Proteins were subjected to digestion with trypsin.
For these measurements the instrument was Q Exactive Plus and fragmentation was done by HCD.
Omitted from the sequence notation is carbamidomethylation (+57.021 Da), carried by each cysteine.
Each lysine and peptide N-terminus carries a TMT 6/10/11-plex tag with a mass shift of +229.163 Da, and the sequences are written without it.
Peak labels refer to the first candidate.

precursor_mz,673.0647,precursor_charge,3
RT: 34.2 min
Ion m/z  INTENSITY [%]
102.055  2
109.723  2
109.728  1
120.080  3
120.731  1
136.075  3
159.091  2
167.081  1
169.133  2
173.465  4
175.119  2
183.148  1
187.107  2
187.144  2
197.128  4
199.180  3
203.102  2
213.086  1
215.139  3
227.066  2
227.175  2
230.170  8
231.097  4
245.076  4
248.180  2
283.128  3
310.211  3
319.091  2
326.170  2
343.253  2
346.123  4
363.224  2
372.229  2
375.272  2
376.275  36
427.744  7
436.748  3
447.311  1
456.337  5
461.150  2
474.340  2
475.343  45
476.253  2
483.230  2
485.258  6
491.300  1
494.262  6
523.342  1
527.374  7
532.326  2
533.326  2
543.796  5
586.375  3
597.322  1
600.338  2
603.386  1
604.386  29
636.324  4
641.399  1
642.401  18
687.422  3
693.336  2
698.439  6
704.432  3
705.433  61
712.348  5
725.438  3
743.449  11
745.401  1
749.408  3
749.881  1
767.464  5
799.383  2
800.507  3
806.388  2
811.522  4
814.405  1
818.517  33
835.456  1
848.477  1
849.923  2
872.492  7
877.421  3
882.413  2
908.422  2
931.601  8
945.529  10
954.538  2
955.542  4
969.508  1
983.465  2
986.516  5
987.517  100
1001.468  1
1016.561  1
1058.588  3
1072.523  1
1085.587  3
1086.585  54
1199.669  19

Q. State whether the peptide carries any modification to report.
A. No, there is none to report.

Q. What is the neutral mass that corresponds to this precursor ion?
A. 2016.172 Da, where the mass equals 3 times (m/z − 1.00728).

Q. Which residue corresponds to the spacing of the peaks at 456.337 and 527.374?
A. For a gap of 71.037, the match is alanine (A), with residue mass 71.037.

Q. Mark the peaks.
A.
376.275,y1
475.343,y2
604.386,y3
705.433,y4
818.517,y5
931.601,y6
343.253,b1
456.337,b2
527.374,b3
642.401,b4
743.449,b5
872.492,b6
987.517,b7
1086.585,b8
1199.669,b9
586.375,y3-H2O
687.422,y4-H2O
800.507,y5-H2O
725.438,b5-H2O
969.508,b7-H2O
1058.588,a8
187.144,IT-CO internal
197.128,IT-H2O internal
199.180,II-CO internal
203.102,TE-CO internal
213.086,TE-H2O internal
215.139,IT internal
227.066,ED-H2O internal
227.175,II internal
231.097,TE internal
245.076,ED internal
346.123,DTE internal
461.150,DTED internal
102.055,imm. E
230.170,whole tag

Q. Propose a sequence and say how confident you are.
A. LLADTEDVIITEVK, 99%

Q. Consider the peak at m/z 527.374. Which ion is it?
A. mz=527.374; ion=b3; description=the first 3 residues (LLA), charge 1+